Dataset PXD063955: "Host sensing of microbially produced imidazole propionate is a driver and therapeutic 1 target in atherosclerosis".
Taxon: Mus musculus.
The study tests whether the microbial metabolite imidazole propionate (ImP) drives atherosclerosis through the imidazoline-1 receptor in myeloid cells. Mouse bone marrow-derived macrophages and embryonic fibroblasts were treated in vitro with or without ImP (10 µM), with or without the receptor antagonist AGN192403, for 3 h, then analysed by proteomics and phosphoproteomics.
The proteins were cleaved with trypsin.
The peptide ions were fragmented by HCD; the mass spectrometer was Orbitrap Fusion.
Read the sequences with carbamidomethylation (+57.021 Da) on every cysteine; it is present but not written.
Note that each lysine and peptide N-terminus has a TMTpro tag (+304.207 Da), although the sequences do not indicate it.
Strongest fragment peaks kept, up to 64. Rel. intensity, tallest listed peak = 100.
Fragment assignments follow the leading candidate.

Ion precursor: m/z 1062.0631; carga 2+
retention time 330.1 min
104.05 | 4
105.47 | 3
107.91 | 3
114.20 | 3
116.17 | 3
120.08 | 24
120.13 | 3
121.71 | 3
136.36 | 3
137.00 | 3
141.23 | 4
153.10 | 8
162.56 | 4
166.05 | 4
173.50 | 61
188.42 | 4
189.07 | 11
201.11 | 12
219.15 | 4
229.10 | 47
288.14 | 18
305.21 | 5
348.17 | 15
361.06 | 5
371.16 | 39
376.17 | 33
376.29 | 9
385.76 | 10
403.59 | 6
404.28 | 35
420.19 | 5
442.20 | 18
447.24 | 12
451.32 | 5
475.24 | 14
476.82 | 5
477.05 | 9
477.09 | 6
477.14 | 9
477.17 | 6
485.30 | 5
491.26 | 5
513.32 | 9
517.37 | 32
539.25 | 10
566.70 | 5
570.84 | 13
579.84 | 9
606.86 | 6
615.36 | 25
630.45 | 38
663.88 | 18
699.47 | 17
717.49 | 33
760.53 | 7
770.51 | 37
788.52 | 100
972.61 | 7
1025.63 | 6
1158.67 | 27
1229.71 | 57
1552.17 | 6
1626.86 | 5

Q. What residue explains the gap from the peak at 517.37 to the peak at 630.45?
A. A difference of 113.08 is observed; it matches leucine or isoleucine (L/I), residue mass 113.08.

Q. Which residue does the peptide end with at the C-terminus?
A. Asparagine, i.e. N.

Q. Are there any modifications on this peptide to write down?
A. No.

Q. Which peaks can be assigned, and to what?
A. 420.19 -> y_4, 404.28 -> b_1 +V, 517.37 -> b_2 +I, 630.45 -> b_3 +I, 717.49 -> b_4 +S, 788.52 -> b_5 +A, 972.61 -> b_7 +PS, 1158.67 -> b_9 +AD, 1229.71 -> b_10 +A, 699.47 -> b_4-H2O, 770.51 -> b_5-H2O, 1025.63 -> b_8-H2O, 376.29 -> a_1, 760.53 -> a_5, 189.07 -> int(MG), 201.11 -> int(PM-CO), 229.10 -> int(PM), 288.14 -> int(VMG), 371.16 -> int(PSAD), 376.17 -> int(PMF), 442.20 -> int(PSADA), 475.24 -> int(PMFV), 539.25 -> int(PSADAP), 104.05 -> imm(M), 120.08 -> imm(F), 305.21 -> intact tag

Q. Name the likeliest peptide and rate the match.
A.
1. VIISAPSADAPMFVMGVN - high

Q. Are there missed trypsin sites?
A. No site was missed.

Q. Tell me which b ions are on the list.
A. b1, b2, b3, b4, b5, b7, b9 and b10.

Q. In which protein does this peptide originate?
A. Glyceraldehyde-3-phosphate dehydrogenase (Gapdh, P16858), residues 117 to 134; the same sequence is also encoded elsewhere (other genes: 4).

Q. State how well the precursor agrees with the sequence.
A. The error is -0.5 ppm relative to the theoretical m/z of 1062.0636.